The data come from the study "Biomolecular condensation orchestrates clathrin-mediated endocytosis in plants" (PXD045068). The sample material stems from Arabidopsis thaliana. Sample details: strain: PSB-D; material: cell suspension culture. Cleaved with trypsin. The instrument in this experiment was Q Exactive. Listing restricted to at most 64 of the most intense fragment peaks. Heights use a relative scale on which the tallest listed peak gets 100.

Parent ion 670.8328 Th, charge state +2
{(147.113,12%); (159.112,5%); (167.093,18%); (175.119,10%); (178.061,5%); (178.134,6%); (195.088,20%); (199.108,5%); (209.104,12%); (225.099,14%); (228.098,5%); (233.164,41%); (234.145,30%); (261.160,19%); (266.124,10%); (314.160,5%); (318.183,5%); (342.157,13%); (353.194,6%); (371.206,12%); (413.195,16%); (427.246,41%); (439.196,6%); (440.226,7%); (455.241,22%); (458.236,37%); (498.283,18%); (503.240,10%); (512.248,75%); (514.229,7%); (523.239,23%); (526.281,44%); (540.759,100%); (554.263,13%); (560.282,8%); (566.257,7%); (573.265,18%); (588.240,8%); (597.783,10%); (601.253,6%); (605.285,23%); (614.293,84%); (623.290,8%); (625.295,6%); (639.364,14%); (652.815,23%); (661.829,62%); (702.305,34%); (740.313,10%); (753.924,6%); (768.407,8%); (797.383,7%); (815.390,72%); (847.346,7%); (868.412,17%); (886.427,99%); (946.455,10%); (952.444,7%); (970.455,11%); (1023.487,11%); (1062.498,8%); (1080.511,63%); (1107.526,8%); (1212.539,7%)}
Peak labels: 147.11 y1+; 167.09 internal-GH-CO; 195.09 internal-GH; 209.10 internal-HA; 225.10 internal-SH; 233.16 a2+; 234.15 y2+; 261.16 b2+; 266.12 internal-GHA; 318.18 b3+; 342.16 internal-FGH; 353.19 y3-H2O+; 371.21 y3+; 413.20 internal-FGHA; 427.25 a4+; 440.23 y4-H2O+; 455.24 b4+; 458.24 y4+; 498.28 a5+; 503.24 y9-H2O++; 512.25 y9++; 526.28 b5+; 540.76 y10++; 554.26 b10++; 573.27 y5+; 597.78 b11++; 605.29 y11-H2O++; 614.29 y11++; 639.36 b6+; 661.83 p-H2O++; 702.31 y6+; 768.41 b7+; 797.38 y7-H2O+; 815.39 y7+; 868.41 y8-H2O+; 886.43 y8+; 952.44 b9-H2O+; 970.46 b9+; 1023.49 y9+; 1062.50 y10-H2O+; 1080.51 y10+; 1107.53 b10+
Proposed sequence: IFGHALEDSHSK
Probability correct: 75%
Not ruled out: IFGHAIEDSHSK - 20%
Leucine and isoleucine cannot be told apart here.
Observed mass: 1339.651 Da